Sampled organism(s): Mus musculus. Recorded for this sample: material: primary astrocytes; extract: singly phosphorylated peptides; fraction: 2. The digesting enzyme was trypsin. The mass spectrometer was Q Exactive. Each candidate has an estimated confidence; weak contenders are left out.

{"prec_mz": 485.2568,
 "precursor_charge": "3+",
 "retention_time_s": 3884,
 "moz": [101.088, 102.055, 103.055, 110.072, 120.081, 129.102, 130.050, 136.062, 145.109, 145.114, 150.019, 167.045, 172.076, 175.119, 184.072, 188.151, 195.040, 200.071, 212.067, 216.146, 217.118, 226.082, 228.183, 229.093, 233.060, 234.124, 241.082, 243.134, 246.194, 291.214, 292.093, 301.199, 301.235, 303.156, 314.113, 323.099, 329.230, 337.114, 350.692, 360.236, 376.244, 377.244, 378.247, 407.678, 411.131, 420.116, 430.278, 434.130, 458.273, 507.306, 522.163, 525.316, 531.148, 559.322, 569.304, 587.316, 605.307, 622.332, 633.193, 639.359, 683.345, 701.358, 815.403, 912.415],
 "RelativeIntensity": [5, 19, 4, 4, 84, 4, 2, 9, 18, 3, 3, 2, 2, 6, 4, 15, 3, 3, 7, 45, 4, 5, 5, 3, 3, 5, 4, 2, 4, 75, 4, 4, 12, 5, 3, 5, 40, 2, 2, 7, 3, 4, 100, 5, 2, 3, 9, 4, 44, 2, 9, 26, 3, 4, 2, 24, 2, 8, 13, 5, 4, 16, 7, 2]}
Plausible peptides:
* (itraq4)-AIEENNNFSK(itraq4) 60%
* (itraq4)-ALEENNNFSK(itraq4) 35%
The I/L forms fit the peaks equally well.
Observed mass: 1452.749 Da
Identified fragments, assuming the first: y2 (378.247); imm F (120.081); y1 (291.214); b1 (216.146); b3 (458.273); b2 (329.230); y3 (525.316); b4 (587.316); imm E (102.055); cleaved tag (145.109); b5 (701.358); a1 (188.151); a2 (301.235); a3 (430.278); y4-NH3 (622.332); b6 (815.403); y2-H2O (360.236); y4 (639.359); b5-H2O (683.345); a4 (559.322); internal NN (229.093); b4-H2O (569.304); y3-H2O (507.306); b7-NH3 (912.415); internal IE (243.134)